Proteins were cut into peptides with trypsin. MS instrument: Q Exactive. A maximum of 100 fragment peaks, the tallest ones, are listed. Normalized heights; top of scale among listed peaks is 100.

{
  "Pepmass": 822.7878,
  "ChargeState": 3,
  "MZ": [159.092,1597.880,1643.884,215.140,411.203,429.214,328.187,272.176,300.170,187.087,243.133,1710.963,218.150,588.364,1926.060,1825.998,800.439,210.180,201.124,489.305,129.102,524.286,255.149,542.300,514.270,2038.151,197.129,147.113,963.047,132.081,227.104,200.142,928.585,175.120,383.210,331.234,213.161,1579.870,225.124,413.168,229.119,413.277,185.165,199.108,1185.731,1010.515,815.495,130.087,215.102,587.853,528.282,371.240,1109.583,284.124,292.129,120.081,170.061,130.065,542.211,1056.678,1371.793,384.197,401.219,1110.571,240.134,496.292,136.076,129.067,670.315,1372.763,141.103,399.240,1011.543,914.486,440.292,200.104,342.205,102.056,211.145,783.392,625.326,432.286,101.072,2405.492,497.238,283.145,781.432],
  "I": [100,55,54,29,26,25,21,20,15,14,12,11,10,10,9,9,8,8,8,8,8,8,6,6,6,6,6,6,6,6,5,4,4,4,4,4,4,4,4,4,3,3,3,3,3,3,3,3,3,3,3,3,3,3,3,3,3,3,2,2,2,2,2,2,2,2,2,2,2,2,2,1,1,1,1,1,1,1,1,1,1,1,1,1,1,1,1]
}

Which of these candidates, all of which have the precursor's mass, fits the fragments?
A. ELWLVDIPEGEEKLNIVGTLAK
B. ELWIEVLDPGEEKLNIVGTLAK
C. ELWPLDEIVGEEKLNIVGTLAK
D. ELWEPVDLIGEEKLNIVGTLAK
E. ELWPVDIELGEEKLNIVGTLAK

The answer is A. Matched b and y fragment ions: 19 for A, 16 for B, 14 for C, 14 for D and 15 for E.

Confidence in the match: 99%
Annotation: 159.09 (imm. W), 1597.88 (y15), 215.14 (a2), 411.20 (b3-H2O), 429.21 (b3), 328.19 (LVD internal), 272.18 (LW-CO internal), 300.17 (LW internal), 243.13 (b2), 1710.96 (y16), 218.15 (y2), 588.36 (y6), 1826.00 (y17), 201.12 (y2-NH3), 489.31 (y5), 129.10 (y1-H2O), 524.29 (b4-H2O), 542.30 (b4), 514.27 (WLVD internal), 2038.15 (y19), 147.11 (y1), 963.05 (y18²⁺), 227.10 (PE internal), 928.59 (y9), 331.23 (y3), 213.16 (LV internal), 1579.87 (y15-H2O), 225.12 (b2-H2O), 413.17 (PEGE internal), 229.12 (DI internal), 185.17 (LV-CO internal), 199.11 (PE-CO internal), 1185.73 (y11), 815.50 (y8), 130.09 (y1-NH3), 215.10 (VD internal), 284.12 (PEG internal), 542.21 (PEGEE internal), 1056.68 (y10), 1371.79 (y13), 401.22 (a3), 399.24 (WLV internal), 102.06 (a1), 211.15 (IP internal), 432.29 (y4)